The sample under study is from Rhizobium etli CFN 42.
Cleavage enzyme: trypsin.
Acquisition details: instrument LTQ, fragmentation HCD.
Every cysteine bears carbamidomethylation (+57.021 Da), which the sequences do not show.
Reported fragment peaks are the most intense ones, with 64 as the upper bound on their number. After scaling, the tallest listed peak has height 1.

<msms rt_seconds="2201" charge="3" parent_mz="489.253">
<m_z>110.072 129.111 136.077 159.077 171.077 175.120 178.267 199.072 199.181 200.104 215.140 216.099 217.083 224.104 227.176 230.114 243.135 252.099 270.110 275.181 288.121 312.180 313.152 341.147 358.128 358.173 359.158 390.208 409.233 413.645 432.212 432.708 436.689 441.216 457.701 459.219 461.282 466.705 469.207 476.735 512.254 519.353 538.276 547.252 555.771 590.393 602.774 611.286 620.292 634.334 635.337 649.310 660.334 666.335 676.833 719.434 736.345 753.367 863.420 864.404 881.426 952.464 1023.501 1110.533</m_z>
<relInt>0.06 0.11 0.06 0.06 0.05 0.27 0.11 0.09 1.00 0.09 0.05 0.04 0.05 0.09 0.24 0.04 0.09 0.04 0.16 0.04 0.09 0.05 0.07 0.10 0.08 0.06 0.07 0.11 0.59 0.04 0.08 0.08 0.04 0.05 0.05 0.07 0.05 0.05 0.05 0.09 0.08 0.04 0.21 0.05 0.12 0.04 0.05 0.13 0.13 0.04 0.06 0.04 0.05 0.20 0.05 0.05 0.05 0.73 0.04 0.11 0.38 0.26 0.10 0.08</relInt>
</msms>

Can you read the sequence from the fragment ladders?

Neutral precursor mass: 1464.737 Da, from m/z 489.253 at charge 3+.

Start at 19.018 (water plus a proton) and follow the y series from the C-terminus:
y1 175.120: +156.102 = R
y2 312.180: +137.060 = H
y3 409.233: +97.053 = P
y4 538.276: +129.043 = E
y5 666.335: +128.059 = Q
y6 753.367: +87.032 = S
y7 881.426: +128.059 = Q
y8 952.464: +71.038 = A
y9 1023.501: +71.037 = A
y10 1110.533: +87.032 = S
Delta (MH+ - last y): 355.21 = residues left unassigned

That gives {355.21}SAAQSQEPHR; these steps do not settle the rest.

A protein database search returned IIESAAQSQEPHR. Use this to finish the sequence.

The gap of 355.21 is IIE, calculated 355.211.
Calculated mass 1464.732 Da; observed 1464.737 Da.

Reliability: very high
Fragment ions: 110.07 = imm H, 159.08 = SA internal, 175.12 = y1, 199.07 = ES-H2O internal, 199.18 = a2, 200.10 = AQ internal, 215.14 = IE-CO internal, 216.10 = QS internal, 217.08 = ES internal, 227.18 = b2, 230.11 = SAA internal, 243.14 = IE internal, 270.11 = ESA-H2O internal, 288.12 = ESA internal, 312.18 = y2, 358.17 = SAAQ internal, 359.16 = ESAA internal, 409.23 = y3, 432.21 = y7-H2O++, 432.71 = y7-NH3++, 441.22 = y7++, 476.74 = y8++, 512.25 = y9++, 538.28 = y4, 547.25 = y10-NH3++, 555.77 = y10++, 611.29 = y11-H2O++, 620.29 = y11++, 649.31 = y5-NH3, 666.34 = y5, 676.83 = y12++, 736.35 = y6-NH3, 753.37 = y6, 863.42 = y7-H2O, 864.40 = y7-NH3, 881.43 = y7, 952.46 = y8, 1023.50 = y9, 1110.53 = y10